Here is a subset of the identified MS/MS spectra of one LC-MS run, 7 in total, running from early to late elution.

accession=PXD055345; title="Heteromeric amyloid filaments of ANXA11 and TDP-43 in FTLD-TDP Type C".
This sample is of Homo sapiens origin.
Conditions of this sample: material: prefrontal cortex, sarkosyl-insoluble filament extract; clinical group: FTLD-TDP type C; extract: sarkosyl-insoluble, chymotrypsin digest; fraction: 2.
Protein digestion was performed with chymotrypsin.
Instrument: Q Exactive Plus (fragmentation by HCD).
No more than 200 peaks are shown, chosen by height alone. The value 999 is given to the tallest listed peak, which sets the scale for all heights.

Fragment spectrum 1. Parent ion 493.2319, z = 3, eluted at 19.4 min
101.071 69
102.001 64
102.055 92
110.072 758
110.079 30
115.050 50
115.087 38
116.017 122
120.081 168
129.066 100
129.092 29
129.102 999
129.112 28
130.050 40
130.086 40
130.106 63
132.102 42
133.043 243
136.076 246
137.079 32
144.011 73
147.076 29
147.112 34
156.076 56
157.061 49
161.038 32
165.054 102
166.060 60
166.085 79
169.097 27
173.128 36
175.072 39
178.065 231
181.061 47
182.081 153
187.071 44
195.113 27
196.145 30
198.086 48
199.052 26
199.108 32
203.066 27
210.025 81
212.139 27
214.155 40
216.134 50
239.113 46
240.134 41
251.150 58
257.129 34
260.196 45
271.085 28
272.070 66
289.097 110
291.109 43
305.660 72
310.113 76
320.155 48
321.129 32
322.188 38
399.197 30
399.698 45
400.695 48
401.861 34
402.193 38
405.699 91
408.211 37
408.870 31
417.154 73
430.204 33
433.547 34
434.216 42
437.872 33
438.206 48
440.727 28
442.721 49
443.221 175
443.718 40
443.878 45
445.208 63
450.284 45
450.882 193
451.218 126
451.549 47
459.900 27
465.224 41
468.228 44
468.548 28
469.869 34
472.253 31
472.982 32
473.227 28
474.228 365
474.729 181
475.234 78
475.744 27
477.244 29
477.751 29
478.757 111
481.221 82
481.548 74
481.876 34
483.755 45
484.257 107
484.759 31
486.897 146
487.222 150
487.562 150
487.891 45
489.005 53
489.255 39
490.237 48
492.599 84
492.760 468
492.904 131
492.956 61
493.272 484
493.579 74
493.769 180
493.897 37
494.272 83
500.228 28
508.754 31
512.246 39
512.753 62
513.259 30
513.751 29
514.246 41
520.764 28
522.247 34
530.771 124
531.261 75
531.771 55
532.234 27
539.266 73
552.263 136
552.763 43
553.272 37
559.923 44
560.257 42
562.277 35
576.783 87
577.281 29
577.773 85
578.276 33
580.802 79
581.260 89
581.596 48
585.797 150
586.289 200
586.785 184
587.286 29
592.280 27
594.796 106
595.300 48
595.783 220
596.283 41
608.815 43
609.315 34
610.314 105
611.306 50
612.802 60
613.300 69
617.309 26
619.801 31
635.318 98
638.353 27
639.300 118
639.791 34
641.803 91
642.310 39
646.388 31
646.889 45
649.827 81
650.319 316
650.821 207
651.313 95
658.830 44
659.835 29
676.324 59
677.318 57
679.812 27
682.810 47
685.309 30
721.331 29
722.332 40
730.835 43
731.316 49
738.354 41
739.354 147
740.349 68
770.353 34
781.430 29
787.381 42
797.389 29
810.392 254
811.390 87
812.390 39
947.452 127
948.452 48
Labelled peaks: 166.085 y1 +F | 322.188 y2 +R | 450.284 y3 +K | 610.314 y4 +C[+57.0215] | 305.660 y4++ | 739.354 y5 +E | 810.392 y6 +A | 405.699 y6++ | 947.452 y7 +H | 474.228 y7++ | 530.771 y8++ +I | 594.796 y9++ +Q | 658.830 y10++ +Q | 289.097 b2 +C[+57.0215]Q | 417.154 b3 +Q | 722.332 y5-NH3 | 465.224 y7-H2O++ | 585.797 y9-H2O++ | 586.289 y9-NH3++ | 649.827 y10-H2O++ | 650.319 y10-NH3++ | 271.085 b2-H2O | 272.070 b2-NH3 | 133.043 a1 | 486.897 p-H2O+++ | 487.222 p-NH3+++ | 101.071 immonium Q | 102.055 immonium E | 110.072 immonium H | 120.081 immonium F | 129.112 immonium R | 474.729 y7++ 13C | 475.234 y7++ 13C2 | 586.785 y9-NH3++ 13C | 587.286 y9-NH3++ 13C2 | 595.300 y9++ 13C | 650.821 y10-NH3++ 13C | 811.390 y6 13C | 812.390 y6 13C2 | 948.452 y7 13C
Rank 1: C[+57.0215]QQIHAEC[+57.0215]KRF isolated at M+1, 99%
Calculated monoisotopic mass: 1475.6762 Da
Cleavages seen: 10 of 10

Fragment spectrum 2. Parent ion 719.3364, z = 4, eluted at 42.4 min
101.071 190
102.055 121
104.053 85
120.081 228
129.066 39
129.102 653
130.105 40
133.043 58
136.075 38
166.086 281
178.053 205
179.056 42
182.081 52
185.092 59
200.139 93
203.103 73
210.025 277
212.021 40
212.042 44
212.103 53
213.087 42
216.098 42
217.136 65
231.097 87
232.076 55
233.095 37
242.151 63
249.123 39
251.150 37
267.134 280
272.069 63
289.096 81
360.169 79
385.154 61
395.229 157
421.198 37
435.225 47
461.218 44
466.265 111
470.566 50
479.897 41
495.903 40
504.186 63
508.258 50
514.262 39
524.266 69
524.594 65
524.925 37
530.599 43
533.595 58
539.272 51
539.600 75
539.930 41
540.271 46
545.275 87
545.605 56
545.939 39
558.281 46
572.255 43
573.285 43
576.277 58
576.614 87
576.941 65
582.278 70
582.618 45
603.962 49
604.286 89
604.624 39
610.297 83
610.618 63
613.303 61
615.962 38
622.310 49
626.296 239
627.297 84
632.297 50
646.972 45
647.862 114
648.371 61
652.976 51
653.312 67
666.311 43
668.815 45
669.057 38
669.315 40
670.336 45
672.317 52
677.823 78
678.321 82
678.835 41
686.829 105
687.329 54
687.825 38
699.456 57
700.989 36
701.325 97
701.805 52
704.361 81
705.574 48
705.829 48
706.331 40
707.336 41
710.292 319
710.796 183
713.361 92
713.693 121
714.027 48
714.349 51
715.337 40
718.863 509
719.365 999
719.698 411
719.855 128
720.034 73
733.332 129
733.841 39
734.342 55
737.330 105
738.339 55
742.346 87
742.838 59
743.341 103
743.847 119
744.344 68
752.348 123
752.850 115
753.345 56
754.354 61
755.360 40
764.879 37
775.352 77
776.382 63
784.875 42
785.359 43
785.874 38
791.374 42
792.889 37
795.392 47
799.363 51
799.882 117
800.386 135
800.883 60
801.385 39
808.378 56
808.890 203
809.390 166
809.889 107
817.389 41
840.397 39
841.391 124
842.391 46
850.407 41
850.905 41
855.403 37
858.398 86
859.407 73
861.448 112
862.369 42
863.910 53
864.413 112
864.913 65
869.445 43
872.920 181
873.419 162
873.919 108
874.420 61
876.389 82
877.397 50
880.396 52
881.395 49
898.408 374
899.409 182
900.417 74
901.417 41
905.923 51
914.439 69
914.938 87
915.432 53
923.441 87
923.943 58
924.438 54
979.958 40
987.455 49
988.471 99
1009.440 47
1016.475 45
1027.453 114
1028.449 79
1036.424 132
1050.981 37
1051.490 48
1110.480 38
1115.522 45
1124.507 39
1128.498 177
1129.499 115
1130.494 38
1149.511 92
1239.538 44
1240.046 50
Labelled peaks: 166.086 y1 +F | 267.134 y2 +T | 395.229 y3 +K | 466.265 y4 +A | 626.296 y5 +C[+57.0215] | 754.354 y6 +Q | 841.391 y7 +S | 421.198 y7++ | 898.408 y8 +G | 1027.453 y9 +E | 1128.498 y10 +T | 672.317 y17+++ | 987.455 b8 | 558.281 b9++ +K | 622.310 b10++ +Q | 686.829 b11++ +E | 752.348 b12++ +M | 808.890 b13++ +L | 539.600 b13+++ | 872.920 b14++ +Q | 582.278 b14+++ | 923.441 b15++ +T | 615.962 b15+++ | 1016.475 b17++ +EG | 249.123 y2-H2O | 737.330 y6-NH3 | 880.396 y8-H2O | 1009.440 y9-H2O | 1110.480 y10-H2O | 840.397 b7-H2O | 613.303 b10-H2O++ | 677.823 b11-H2O++ | 678.321 b11-NH3++ | 743.341 b12-H2O++ | 799.882 b13-H2O++ | 800.386 b13-NH3++ | 863.910 b14-H2O++ | 864.413 b14-NH3++ | 914.439 b15-H2O++ | 914.938 b15-NH3++ | 1050.981 b18-H2O++ | 102.055 a1 | 233.095 a2 | 185.092 internal SP | 200.139 internal AK | 203.103 internal TE-CO | 213.087 internal TE-H2O | 216.098 internal SQ | 231.097 internal TE | 232.076 internal C[+57.0215]A | 242.151 internal LQ | 289.096 internal QC[+57.0215] | 360.169 internal C[+57.0215]AK | 461.218 internal C[+57.0215]AKT | 101.071 immonium Q | 104.053 immonium M | 120.081 immonium F | 133.043 immonium C(cam) | 539.930 b13+++ 13C | 582.618 b14+++ 13C | 627.297 y5 13C | 687.329 b11++ 13C | 687.825 b11++ 13C2 | 738.339 y6-NH3 13C | 743.847 b12-H2O++ 13C | 744.344 b12-H2O++ 13C2 | 752.850 b12++ 13C | 753.345 b12++ 13C2 | 755.360 y6 13C | 800.883 b13-NH3++ 13C | 801.385 b13-NH3++ 13C2 | 809.390 b13++ 13C | 809.889 b13++ 13C2 | 842.391 y7 13C | 864.913 b14-NH3++ 13C | 873.419 b14++ 13C | 873.919 b14++ 13C2 | 874.420 b14++ 13C3 | 881.395 y8-H2O 13C | 899.409 y8 13C | 900.417 y8 13C2 | 901.417 y8 13C3 | 915.432 b15-NH3++ 13C | 923.943 b15++ 13C | 924.438 b15++ 13C2 | 1028.449 y9 13C | 1051.490 b18-H2O++ 13C | 1129.499 y10 13C | 1130.494 y10 13C2
Rank 1: EMKRSPEEKQEMLQTEGSQC[+57.0215]AKTF isolated at M+2, 99%
Calculated monoisotopic mass: 2871.3201 Da
Cleavages seen: 17 of 23

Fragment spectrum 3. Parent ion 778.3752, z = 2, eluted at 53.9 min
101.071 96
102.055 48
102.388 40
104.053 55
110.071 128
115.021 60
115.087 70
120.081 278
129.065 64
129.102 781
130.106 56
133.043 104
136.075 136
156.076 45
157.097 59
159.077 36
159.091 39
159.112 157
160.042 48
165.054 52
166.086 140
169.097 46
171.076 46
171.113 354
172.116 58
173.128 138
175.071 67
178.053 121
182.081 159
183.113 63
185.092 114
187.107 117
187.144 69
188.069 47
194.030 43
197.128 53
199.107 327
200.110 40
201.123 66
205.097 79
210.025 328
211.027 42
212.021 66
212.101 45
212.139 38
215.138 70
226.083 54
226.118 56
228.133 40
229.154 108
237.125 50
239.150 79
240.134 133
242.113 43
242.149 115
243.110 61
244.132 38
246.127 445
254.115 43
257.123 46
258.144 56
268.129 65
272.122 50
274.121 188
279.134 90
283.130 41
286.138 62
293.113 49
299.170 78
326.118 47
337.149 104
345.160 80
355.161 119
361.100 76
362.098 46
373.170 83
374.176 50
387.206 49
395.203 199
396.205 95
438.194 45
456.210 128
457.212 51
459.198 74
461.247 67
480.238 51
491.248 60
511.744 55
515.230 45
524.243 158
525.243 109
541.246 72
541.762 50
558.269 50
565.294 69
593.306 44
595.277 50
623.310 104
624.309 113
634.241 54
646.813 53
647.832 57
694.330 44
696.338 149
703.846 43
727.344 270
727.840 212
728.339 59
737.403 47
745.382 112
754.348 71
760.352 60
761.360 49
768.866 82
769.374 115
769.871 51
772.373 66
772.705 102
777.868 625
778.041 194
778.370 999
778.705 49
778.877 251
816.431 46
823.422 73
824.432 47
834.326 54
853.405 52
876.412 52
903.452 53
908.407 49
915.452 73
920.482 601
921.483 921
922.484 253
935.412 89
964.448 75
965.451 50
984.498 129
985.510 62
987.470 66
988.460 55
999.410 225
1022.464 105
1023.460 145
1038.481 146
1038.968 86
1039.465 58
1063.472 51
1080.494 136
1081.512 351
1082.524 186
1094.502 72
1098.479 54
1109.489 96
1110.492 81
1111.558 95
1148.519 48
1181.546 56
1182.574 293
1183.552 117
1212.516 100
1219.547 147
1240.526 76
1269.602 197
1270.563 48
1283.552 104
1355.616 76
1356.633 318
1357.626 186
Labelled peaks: 182.081 y1 +Y | 395.203 y3 +GR | 524.243 y4 +E | 623.310 y5 +V | 823.422 y7 +SL | 920.482 y8 +P | 1080.494 y9 +C[+57.0215] | 1181.546 y10 +T | 1355.616 y12 +SS | 199.107 b2 +TP | 286.138 b3 +S | 373.170 b4 +S | 634.241 b6 +TC[+57.0215] | 903.452 y8-NH3 | 1063.472 y9-NH3 | 268.129 b3-H2O | 355.161 b4-H2O | 456.210 b5-H2O | 171.113 a2 | 258.144 a3 | 768.866 p-NH3++ | 272.122 internal PSS | 102.055 immonium E | 133.043 immonium C(cam) | 136.075 immonium Y | 172.116 a2 13C | 200.110 b2 13C | 396.205 y3 13C | 457.212 b5-H2O 13C | 525.243 y4 13C | 624.309 y5 13C | 769.374 p-NH3++ 13C | 769.871 p-NH3++ 13C2 | 824.432 y7 13C | 921.483 y8 13C | 922.484 y8 13C2
Rank 1: TPSSTC[+57.0215]PSLVEGRY isolated at M+2, 90%
Calculated monoisotopic mass: 1552.7192 Da
Cleavages seen: 10 of 13

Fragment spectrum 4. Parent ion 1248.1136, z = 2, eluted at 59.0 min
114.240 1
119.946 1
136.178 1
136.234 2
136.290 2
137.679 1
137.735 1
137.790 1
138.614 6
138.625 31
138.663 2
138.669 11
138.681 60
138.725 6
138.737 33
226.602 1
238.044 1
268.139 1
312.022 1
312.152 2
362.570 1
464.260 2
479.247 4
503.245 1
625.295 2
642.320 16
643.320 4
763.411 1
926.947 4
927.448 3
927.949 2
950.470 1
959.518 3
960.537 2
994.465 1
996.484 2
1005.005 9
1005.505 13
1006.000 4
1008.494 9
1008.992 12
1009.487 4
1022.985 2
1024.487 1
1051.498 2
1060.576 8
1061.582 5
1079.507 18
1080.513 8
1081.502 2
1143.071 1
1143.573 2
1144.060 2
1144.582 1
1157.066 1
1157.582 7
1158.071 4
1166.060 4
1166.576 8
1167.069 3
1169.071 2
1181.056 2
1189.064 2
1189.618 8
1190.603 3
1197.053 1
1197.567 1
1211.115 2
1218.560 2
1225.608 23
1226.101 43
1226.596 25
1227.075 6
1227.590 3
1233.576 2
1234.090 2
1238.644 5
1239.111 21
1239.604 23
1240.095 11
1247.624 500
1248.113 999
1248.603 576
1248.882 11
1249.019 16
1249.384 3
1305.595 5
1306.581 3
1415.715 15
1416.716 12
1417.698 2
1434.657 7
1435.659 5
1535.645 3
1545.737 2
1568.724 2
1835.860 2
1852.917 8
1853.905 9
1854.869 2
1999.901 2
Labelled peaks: 479.247 y4 | 763.411 y6 +QR | 959.518 y8 +PV | 1060.576 y9 +T | 1189.618 y10 +E | 1415.715 y12 +PE | 1852.917 y16 | 926.947 y16++ | 1005.005 y17++ +R | 642.320 b6 | 950.470 b9 +PPN | 1079.507 b10 +E | 1305.595 b12 +PE | 1434.657 b13 +E | 1008.494 b18++ | 1157.066 b21++ +PSL | 1835.860 y16-NH3 | 996.484 y17-NH3++ | 625.295 b6-NH3 | 1239.111 p-NH3++ | 643.320 b6 13C | 927.448 y16++ 13C | 927.949 y16++ 13C2 | 1005.505 y17++ 13C | 1006.000 y17++ 13C2 | 1008.992 b18++ 13C | 1009.487 b18++ 13C2 | 1061.582 y9 13C | 1080.513 b10 13C | 1239.604 p-NH3++ 13C | 1240.095 p-NH3++ 13C2 | 1416.716 y12 13C | 1435.659 b13 13C | 1853.905 y16 13C
Rank 1: TGPTERPPNEPEETPVQRPSLY isolated at M+1, 90%
Calculated monoisotopic mass: 2493.2136 Da
Cleavages seen: 10 of 21

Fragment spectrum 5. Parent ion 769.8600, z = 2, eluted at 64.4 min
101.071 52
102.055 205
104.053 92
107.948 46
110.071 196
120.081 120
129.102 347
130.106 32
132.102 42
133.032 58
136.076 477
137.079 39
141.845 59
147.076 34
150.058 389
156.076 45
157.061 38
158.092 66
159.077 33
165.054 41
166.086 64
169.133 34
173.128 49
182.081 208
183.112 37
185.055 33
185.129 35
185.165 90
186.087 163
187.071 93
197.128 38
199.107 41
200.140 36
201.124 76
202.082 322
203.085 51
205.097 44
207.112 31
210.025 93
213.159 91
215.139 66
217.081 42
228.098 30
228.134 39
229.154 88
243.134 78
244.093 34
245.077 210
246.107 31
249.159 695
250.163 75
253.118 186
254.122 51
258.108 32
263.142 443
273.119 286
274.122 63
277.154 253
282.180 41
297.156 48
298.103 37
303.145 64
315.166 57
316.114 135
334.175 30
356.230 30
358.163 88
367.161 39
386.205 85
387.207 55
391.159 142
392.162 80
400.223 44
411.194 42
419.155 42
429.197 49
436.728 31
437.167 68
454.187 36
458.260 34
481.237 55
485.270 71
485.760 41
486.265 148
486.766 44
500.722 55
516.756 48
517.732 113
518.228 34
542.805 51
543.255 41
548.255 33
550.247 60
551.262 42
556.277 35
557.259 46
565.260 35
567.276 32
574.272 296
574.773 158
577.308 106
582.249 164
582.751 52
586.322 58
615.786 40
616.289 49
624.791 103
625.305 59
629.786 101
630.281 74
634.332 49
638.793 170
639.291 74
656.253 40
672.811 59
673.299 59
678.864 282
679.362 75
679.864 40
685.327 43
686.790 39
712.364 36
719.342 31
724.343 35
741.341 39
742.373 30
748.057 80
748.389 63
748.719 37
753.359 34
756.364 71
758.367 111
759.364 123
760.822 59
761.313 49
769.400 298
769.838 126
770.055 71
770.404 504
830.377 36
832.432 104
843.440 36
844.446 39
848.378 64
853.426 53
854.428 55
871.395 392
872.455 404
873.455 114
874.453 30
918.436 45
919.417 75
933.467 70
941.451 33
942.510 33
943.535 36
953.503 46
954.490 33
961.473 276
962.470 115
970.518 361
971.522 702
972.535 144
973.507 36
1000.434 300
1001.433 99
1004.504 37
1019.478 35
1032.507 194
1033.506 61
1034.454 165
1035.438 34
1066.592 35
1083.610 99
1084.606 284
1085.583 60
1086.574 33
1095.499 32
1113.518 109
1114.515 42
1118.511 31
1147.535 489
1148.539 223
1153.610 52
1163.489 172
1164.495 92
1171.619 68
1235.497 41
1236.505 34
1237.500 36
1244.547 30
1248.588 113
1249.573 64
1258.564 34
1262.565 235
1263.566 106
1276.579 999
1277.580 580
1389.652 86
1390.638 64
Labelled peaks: 150.058 y1 +M | 263.142 y2 +L | 1118.511 y10 | 1262.565 y12 +GS | 277.154 b2 +IY | 334.175 b3 +G | 577.308 b5 +SR | 634.332 b6 +G | 832.432 b8 +PT | 961.473 b9 +E | 481.237 b9++ | 1032.507 b10 +A | 516.756 b10++ | 1147.535 b11 +D | 574.272 b11++ | 1276.579 b12 +E | 638.793 b12++ | 1389.652 b13 +L | 1244.547 y12-H2O | 565.260 b11-H2O++ | 1258.564 b12-H2O | 629.786 b12-H2O++ | 249.159 a2 | 1248.588 a12 | 298.103 internal EAD-H2O | 316.114 internal EAD | 358.163 internal DEL | 429.197 internal ADEL | 102.055 immonium E | 104.053 immonium M | 136.076 immonium Y | 137.079 immonium Y 13C | 250.163 a2 13C | 574.773 b11++ 13C | 639.291 b12++ 13C | 962.470 b9 13C | 1033.506 b10 13C | 1148.539 b11 13C | 1263.566 y12 13C | 1277.580 b12 13C
Rank 1: IYGSRGPTEADELM, 99%
Calculated monoisotopic mass: 1537.7083 Da
Error: -1.8 ppm
Cleavages seen: 11 of 13

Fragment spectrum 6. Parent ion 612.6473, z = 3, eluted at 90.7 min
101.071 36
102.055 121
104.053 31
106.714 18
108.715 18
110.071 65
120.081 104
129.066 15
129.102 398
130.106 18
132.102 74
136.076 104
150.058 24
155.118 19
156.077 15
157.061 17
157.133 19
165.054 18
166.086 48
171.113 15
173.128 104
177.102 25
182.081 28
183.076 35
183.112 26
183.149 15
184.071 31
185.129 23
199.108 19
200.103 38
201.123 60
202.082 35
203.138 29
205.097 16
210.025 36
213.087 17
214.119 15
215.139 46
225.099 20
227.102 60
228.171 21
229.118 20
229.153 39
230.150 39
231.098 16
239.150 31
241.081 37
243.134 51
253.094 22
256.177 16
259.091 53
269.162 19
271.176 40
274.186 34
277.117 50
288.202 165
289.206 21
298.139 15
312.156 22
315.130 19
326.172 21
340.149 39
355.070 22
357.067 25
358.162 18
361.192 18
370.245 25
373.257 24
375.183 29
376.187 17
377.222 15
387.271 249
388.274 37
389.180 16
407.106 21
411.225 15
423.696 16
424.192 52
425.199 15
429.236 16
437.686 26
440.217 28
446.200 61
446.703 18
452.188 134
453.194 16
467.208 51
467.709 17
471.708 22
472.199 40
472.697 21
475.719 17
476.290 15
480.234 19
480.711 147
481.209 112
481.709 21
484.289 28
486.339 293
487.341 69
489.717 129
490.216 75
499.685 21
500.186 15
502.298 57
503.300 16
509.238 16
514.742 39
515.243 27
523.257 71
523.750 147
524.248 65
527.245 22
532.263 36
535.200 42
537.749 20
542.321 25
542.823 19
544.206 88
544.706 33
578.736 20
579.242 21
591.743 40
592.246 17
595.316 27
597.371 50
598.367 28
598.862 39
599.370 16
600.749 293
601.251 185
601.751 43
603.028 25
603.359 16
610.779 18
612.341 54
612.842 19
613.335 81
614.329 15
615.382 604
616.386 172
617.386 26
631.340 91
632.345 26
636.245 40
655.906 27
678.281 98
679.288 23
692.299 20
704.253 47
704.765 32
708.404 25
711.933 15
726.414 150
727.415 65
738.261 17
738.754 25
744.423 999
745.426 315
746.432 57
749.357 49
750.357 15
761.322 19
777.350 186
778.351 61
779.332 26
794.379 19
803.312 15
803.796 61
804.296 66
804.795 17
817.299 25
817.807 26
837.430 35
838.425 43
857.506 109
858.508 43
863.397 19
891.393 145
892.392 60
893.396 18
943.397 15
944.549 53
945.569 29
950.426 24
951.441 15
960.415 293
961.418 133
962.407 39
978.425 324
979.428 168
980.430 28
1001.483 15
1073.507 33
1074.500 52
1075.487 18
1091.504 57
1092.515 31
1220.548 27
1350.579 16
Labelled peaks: 132.102 y1 +L | 288.202 y2 +R | 387.271 y3 +V | 486.339 y4 +V | 615.382 y5 +E | 744.423 y6 +E | 857.506 y7 +L | 200.103 b2 +AQ | 315.130 b3 +D | 452.188 b4 +H | 678.281 b6 +PE | 777.350 b7 +V | 389.180 b7++ | 891.393 b8 +N | 446.200 b8++ | 978.425 b9 +S | 489.717 b9++ | 1091.504 b10 +L | 1220.548 b11 +E | 610.779 b11++ | 271.176 y2-NH3 | 370.245 y3-NH3 | 597.371 y5-H2O | 726.414 y6-H2O | 183.076 b2-NH3 | 437.686 b8-NH3++ | 960.415 b9-H2O | 480.711 b9-H2O++ | 1073.507 b10-H2O | 537.749 b10-NH3++ | 424.192 a4 | 749.357 a7 | 863.397 a8 | 950.426 a9 | 173.128 internal SL-CO | 183.112 internal SL-H2O | 184.071 internal NS-H2O | 199.108 internal PE-CO | 201.123 internal SL | 202.082 internal NS | 214.119 internal VN | 215.139 internal LE-CO | 225.099 internal DH-CO | 227.102 internal PE | 229.118 internal EV | 231.098 internal EE-CO | 241.081 internal EE-H2O | 243.134 internal LE | 253.094 internal DH | 256.177 internal VR | 259.091 internal EE | 326.172 internal PEV | 340.149 internal EEV-H2O | 358.162 internal EEV | 484.289 internal EVVR | 527.245 internal PEVNS | 101.071 immonium Q | 102.055 immonium E | 110.071 immonium H | 289.206 y2 13C | 388.274 y3 13C | 425.199 a4 13C | 446.703 b8++ 13C | 453.194 b4 13C | 481.209 b9-H2O++ 13C | 481.709 b9-H2O++ 13C2 | 487.341 y4 13C | 490.216 b9++ 13C | 616.386 y5 13C | 617.386 y5 13C2 | 679.288 b6 13C | 727.415 y6-H2O 13C | 745.426 y6 13C | 746.432 y6 13C2 | 750.357 a7 13C | 778.351 b7 13C | 858.508 y7 13C | 892.392 b8 13C | 893.396 b8 13C2 | 961.418 b9-H2O 13C | 979.428 b9 13C | 980.430 b9 13C2 | 1092.515 b10 13C
Rank 1: AQDHPEVNSLEEVVRL isolated at M+1, 99%
Calculated monoisotopic mass: 1833.9221 Da
Cleavages seen: 13 of 15

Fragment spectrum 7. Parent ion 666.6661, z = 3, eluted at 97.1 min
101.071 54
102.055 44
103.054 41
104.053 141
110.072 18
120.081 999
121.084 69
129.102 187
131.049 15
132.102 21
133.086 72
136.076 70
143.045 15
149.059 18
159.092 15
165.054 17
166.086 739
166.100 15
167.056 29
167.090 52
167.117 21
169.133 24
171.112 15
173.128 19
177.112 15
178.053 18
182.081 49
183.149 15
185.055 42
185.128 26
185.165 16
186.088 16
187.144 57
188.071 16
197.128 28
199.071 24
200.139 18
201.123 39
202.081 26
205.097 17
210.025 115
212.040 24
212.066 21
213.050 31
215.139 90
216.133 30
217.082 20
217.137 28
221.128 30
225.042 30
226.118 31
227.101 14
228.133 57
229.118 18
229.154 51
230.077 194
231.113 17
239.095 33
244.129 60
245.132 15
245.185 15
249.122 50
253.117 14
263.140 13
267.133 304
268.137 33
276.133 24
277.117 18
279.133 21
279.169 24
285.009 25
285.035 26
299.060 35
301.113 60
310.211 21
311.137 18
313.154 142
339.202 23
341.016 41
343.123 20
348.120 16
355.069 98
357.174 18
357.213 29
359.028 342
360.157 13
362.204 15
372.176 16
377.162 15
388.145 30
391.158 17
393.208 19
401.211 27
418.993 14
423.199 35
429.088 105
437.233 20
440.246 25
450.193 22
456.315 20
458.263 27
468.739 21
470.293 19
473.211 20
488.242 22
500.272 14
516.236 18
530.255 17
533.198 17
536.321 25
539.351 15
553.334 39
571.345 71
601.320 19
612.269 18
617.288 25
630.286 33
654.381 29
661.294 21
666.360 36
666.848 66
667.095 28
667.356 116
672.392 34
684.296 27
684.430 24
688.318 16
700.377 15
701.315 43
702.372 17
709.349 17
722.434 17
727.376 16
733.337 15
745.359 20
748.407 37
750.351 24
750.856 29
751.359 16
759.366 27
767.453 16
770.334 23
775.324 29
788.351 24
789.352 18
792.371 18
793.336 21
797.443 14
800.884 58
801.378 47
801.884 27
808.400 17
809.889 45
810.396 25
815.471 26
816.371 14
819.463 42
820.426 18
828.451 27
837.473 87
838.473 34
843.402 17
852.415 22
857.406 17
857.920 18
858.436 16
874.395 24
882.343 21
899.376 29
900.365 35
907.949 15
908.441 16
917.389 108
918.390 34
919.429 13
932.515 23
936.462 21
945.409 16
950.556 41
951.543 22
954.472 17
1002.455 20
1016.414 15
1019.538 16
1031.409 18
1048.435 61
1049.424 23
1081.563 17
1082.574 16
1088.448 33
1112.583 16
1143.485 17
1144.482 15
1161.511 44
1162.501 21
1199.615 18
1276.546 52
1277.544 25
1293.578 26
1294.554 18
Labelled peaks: 166.086 y1 +F | 267.133 y2 +T | 837.473 y7 | 950.556 y8 +I | 230.077 b2 +DN | 301.113 b3 +A | 388.145 b4 +S | 516.236 b5 +K | 630.286 b6 +N | 701.315 b7 +A | 788.351 b8 +S | 917.389 b9 +E | 1048.435 b10 +M | 1161.511 b11 +I | 1276.546 b12 +D | 759.366 b14++ +KL | 809.889 b15++ +T | 249.122 y2-H2O | 362.204 y3-H2O | 819.463 y7-H2O | 212.066 b2-H2O | 213.050 b2-NH3 | 612.269 b6-H2O | 684.296 b7-NH3 | 770.334 b8-H2O | 899.376 b9-H2O | 900.365 b9-NH3 | 450.193 b9-H2O++ | 1031.409 b10-NH3 | 750.856 b14-NH3++ | 800.884 b15-H2O++ | 857.920 b16-NH3++ | 907.949 b17-H2O++ | 202.081 a2 | 488.242 a5 | 186.088 internal NA | 187.144 internal LT-CO | 197.128 internal LT-H2O | 199.071 internal SE-H2O | 201.123 internal ID-CO | 215.139 internal LT | 216.133 internal SK | 217.082 internal SE | 217.137 internal MI-CO | 229.118 internal ID | 244.129 internal DK | 245.132 internal MI | 348.120 internal SEM | 357.213 internal IDK | 360.157 internal MID | 401.211 internal NASK | 456.315 internal KLTL | 458.263 internal DKLT | 470.293 internal IDKL | 102.055 immonium E | 104.053 immonium M | 120.081 immonium F | 121.084 immonium F 13C | 167.090 y1 13C | 268.137 y2 13C | 751.359 b14-NH3++ 13C | 789.352 b8 13C | 810.396 b15++ 13C | 838.473 y7 13C | 918.390 b9 13C | 1277.544 b12 13C
Rank 1: DNASKNASEMIDKLTLTF, 99%
Calculated monoisotopic mass: 1996.9776 Da
Error: -0.5 ppm
Cleavages seen: 15 of 17